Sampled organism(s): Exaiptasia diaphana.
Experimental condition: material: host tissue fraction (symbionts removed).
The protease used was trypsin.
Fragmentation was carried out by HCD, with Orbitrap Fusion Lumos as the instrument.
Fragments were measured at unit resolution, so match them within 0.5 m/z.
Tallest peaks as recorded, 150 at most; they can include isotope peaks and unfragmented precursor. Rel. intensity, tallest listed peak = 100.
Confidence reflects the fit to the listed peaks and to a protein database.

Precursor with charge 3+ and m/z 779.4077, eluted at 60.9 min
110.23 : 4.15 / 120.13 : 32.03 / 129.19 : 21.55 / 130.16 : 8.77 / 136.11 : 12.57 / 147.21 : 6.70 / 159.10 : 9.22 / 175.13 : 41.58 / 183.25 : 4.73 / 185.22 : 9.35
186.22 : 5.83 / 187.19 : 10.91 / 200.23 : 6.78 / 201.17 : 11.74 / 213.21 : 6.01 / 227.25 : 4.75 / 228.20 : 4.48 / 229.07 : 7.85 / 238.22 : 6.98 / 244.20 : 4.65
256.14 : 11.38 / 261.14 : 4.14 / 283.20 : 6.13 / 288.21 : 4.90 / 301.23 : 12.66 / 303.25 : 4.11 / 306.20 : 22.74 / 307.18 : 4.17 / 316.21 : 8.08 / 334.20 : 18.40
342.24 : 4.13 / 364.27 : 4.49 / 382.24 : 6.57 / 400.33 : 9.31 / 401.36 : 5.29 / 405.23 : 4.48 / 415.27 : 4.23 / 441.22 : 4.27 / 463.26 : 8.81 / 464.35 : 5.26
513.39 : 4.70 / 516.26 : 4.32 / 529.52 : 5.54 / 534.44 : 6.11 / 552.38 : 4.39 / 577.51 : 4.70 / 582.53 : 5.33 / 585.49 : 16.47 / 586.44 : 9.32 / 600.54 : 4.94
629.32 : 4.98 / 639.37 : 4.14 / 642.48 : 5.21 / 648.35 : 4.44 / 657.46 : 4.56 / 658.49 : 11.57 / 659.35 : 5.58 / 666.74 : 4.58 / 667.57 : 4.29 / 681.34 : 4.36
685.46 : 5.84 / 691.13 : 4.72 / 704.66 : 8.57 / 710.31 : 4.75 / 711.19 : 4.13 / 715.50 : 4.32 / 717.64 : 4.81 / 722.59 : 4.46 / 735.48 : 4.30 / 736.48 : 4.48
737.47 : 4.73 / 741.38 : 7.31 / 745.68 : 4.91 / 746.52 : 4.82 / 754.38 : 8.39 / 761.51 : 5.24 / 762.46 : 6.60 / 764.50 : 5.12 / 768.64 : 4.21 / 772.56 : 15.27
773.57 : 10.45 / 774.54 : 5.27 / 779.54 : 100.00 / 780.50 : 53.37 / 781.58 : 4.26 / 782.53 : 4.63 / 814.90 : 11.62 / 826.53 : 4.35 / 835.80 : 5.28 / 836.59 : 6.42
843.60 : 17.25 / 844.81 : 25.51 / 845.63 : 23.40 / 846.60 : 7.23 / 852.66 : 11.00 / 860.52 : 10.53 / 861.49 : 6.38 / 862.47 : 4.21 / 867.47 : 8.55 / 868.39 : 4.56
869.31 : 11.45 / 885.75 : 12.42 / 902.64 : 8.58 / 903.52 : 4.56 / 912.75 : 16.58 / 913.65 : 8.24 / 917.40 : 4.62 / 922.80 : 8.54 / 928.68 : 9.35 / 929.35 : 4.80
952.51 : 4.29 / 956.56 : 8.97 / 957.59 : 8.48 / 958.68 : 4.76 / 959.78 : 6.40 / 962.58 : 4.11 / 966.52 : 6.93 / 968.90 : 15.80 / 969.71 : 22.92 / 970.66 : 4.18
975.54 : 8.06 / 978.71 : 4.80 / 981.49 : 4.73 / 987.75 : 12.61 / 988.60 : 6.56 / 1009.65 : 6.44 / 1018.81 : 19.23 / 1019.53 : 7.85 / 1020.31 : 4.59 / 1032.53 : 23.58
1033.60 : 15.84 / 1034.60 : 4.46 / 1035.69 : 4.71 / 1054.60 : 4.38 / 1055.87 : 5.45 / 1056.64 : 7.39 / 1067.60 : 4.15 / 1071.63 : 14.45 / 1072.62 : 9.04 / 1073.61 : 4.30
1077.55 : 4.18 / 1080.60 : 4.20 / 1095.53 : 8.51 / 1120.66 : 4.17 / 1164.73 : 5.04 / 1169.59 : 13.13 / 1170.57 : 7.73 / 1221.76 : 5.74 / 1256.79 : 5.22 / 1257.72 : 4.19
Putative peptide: [+57.0215]-DKVLSSDDYGKDLASVNALLR, 60% / D[+57.0215]KVLSSDDYGKDLASVNALLR, 10% / another sequence or form, 30%
The site of the modification is ambiguous.
Observed mass: 2335.201 Da
Fragment assignments under the best match:
- 136.11: immonium Y
- 175.13: y1
- 283.20: b2-H2O
- 288.21: y2
- 301.23: b2
- 382.24: b3-H2O
- 400.33: b3
- 401.36: y3
- 513.39: b4
- 586.44: y5
- 685.46: y6
- 691.13: b12++
- 772.56: y7
- 843.60: y8
- 869.31: y16++
- 912.75: y17++
- 917.40: b8
- 956.56: y9
- 968.90: b18++ or y18++
- 1018.81: y19++
- 1071.63: y10
- 1072.62: y10 iso1
- 1080.60: b9
- 1256.79: y12
- 1257.72: y12 iso1